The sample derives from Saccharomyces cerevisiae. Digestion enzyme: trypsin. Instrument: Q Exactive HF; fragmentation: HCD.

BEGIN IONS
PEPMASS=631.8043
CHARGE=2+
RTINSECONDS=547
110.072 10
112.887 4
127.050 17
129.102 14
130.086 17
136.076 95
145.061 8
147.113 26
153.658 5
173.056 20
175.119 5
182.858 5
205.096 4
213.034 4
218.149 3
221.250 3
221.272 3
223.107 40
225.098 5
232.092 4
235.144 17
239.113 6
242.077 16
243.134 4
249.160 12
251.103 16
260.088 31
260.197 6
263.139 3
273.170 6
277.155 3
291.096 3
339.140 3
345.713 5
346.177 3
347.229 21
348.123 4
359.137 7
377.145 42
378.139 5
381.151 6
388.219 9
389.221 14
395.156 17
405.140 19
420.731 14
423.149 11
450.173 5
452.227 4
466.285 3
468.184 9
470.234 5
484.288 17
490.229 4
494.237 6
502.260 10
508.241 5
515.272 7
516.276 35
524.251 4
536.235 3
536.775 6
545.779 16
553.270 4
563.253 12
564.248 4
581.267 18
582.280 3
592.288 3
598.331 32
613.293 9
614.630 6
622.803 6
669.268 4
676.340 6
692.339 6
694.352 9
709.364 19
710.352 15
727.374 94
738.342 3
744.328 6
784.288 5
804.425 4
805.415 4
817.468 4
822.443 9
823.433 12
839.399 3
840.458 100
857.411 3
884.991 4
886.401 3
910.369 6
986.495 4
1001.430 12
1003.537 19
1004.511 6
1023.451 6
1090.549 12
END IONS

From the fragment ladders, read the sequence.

Precursor record: m/z 631.8043 | charge 2+ | neutral mass 1261.594 Da.

y-ion ladder, read starting at the C-terminus, from H2O plus a proton (19.018):
y1 147.113: +128.095 = K
y2 260.197: +113.084 = L/I
y3 347.229: +87.032 = S
y4 484.288: +137.059 = H
y5 598.331: +114.043 = N
y6 727.374: +129.043 = E
y7 840.458: +113.084 = L/I
y9 1090.549: +250.091 = maybe S + Y; order not shown
The gap from the last y ion to the whole peptide (MH+) is 172.05, which corresponds to maybe D + G; order not shown

In the b series, reading runs from the N-terminus and begins at a proton (1.007):
b2 173.056: +172.049 = maybe D + G; order not shown
b3 260.088: +87.032 = S
b4 423.149: +163.061 = Y
b5 536.235: +113.086 = L/I

Result: {172.049}SYLENHSLK, incomplete where a mass is shown. Read L as L or I.

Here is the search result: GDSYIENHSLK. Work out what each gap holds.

GD accounts for the 172.049 gap (calc. 172.048).
The peptide's calculated mass is 1261.594 Da.

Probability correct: 0.99
Fragment annotation:
110.072 immonium H
129.102 y1-H2O
130.086 y1-NH3
136.076 immonium Y
145.061 a2
147.113 y1
173.056 b2
223.107 SY-CO internal
225.098 HS internal
232.092 a3
242.077 b3-H2O
243.134 IE internal
249.160 YI-CO internal
251.103 SY internal
260.088 b3
260.197 y2
277.155 YI internal
339.140 NHS internal
347.229 y3
381.151 ENH internal
395.156 a4
405.140 b4-H2O
420.731 y7++
423.149 b4
452.227 NHSL internal
468.184 ENHS internal
484.288 y4
494.237 IENH internal
502.260 y8++
508.241 a5
536.235 b5
536.775 y9-H2O++
545.779 y9++
598.331 y5
622.803 parent-H2O++
709.364 y6-H2O
710.352 y6-NH3
727.374 y6
822.443 y7-H2O
823.433 y7-NH3
840.458 y7
986.495 y8-NH3
1090.549 y9